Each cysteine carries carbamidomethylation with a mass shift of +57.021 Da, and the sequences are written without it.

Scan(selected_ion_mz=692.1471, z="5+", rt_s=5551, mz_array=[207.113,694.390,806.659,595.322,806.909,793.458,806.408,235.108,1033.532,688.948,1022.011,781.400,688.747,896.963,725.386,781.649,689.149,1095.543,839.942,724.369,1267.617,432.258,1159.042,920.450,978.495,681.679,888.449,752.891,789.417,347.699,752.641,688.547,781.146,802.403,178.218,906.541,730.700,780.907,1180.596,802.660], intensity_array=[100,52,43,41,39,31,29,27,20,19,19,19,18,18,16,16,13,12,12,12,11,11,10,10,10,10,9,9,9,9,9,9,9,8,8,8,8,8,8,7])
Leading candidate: AYTDLSRPYSLFSYNTQGKDNELVVYKER
Certainty: 0.90
Other candidates: none
Modified residues: none | Chemical formula: C155H234N40O50 | Monoisotopic mass: 3455.6997 Da | Explained intensity: 64% | Bonds covered: 13 of 28 | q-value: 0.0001 | From protein: Pentraxin family member (APCS, F7H1V9) | Residues: 58-86
Annotated peaks: y3 +KER (432.258); y4 +Y (595.322); y5 +V (694.390); y5 2+ (347.699); y6 +V (793.458); y7 +L (906.541); y12 2+ (725.386); y13 2+ +Q (789.417); y14 2+ +T (839.942); y15 2+ +N (896.963); y16 2+ +Y (978.495); y17 2+ +S (1022.011); y17 3+ (681.679); y18 2+ +F (1095.543); y18 3+ (730.700); b2 +AY (235.108); y13-NH3 2+ (780.907); y15-NH3 2+ (888.449); a2 (207.113); p-H2O 5+ (688.547); p-NH3 5+ (688.747); p-NH3 5+ 13C (688.948); p-NH3 5+ 13C2 (689.149)

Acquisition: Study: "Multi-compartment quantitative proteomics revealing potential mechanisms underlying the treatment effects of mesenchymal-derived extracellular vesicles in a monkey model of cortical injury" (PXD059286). The origin of the sample is Macaca mulatta. Proteins were cut into peptides with trypsin. The instrument was Orbitrap Fusion Lumos, and the fragmentation method was HCD.